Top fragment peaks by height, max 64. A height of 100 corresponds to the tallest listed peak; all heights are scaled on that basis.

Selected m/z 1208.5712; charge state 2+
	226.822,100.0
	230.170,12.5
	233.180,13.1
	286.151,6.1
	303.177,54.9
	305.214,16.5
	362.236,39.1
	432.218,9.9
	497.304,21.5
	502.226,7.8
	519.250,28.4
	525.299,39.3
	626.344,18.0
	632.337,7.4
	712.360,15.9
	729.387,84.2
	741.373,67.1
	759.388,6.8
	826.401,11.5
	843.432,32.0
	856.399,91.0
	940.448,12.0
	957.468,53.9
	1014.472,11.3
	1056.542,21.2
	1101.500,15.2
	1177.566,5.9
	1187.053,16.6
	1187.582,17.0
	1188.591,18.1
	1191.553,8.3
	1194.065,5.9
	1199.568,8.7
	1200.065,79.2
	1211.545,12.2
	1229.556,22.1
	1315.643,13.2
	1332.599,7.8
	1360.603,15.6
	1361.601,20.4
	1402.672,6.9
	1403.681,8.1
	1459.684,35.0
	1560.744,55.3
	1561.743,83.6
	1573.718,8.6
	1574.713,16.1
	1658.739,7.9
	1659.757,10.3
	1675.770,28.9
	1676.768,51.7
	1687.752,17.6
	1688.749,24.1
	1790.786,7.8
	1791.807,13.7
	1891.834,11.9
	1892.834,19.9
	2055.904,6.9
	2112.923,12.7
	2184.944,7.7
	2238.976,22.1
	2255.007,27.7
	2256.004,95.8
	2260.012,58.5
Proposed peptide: [TMTpro]-GYTDDTGSQMVNNPLSEQR
Reliability: very high
PTMs: a TMTpro tag on the N-terminus
Formula: C93[13C]7H159N27[15N]2O38S
Mass error: -0.8 ppm
Intensity explained: 73%
Species: Bdellovibrio bacteriovorus
Fragment annotation: 286.151 y2-NH3, 303.177 y2, 305.214 whole tag, 362.236 b1, 432.218 y3, 497.304 a2, 502.226 y4-NH3, 519.250 y4, 525.299 b2, 626.344 b3, 632.337 y5, 712.360 y6-NH3, 729.387 y6, 741.373 b4, 826.401 y7-NH3, 843.432 y7, 856.399 b5, 940.448 y8-NH3, 957.468 y8, 1014.472 b7, 1056.542 y9, 1101.500 b8, 1187.582 y10, 1188.591 y10+i, 1199.568 parent-H2O(2+), 1200.065 parent-NH3(2+), 1211.545 b9-H2O, 1229.556 b9, 1315.643 y11, 1332.599 a10, 1360.603 b10, 1361.601 b10+i, 1402.672 y12, 1403.681 y12+i, 1560.744 y14, 1561.743 y14+i, 1573.718 b12, 1574.713 b12+i, 1658.739 y15-NH3, 1659.757 a13, 1675.770 y15, 1676.768 y15+i, 1687.752 b13, 1688.749 b13+i, 1790.786 y16, 1891.834 y17, 1892.834 y17+i

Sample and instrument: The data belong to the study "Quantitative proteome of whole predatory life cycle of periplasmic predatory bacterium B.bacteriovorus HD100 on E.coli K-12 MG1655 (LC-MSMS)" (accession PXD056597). Sample from Bdellovibrio bacteriovorus HD100. Digest: trypsin. The instrument in this experiment was Orbitrap Fusion Lumos.